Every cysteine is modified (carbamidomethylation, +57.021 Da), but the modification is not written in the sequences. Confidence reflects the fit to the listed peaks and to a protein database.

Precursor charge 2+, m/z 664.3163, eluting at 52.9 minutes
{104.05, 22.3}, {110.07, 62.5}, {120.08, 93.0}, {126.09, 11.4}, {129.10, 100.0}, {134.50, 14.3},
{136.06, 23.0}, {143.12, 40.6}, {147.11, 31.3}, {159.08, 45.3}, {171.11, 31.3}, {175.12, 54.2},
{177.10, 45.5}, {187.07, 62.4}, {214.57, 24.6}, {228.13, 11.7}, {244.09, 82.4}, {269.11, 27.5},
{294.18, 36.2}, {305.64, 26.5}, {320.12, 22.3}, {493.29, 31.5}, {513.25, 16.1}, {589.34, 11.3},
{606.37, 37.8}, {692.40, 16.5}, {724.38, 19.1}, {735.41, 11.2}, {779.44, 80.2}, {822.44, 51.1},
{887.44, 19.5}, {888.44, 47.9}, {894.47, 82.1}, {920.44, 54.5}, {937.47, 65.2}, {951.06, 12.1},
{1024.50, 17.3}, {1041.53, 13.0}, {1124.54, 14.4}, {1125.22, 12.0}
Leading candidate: DAGFDSEIFK(+43.01)R
Posterior probability: 90%
Explained intensity: 43%
Backbone bonds with an ion: 8 of 10
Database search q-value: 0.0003
Protein's organism: Mus musculus
Residues the ladder does not order: D1-A2, F9-K10
Peak labels:
F immonium: 120.08
a2: 159.08
y1: 175.12
b2: 187.07
b3: 244.09
internal GFD: 320.12
y3: 493.29
y4-NH3: 589.34
y4: 606.37
y5: 735.41
y6: 822.44
y7-NH3: 920.44
y7: 937.47
y9-NH3: 1124.54

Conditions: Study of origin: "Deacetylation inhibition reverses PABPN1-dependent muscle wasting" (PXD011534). Organism(s): Mus musculus. Recorded for this sample: genotype: PABPN1 knockdown (shRNA); extract: acetyl-lysine peptide enrichment. Proteolytic enzyme: trypsin. Run on Q Exactive.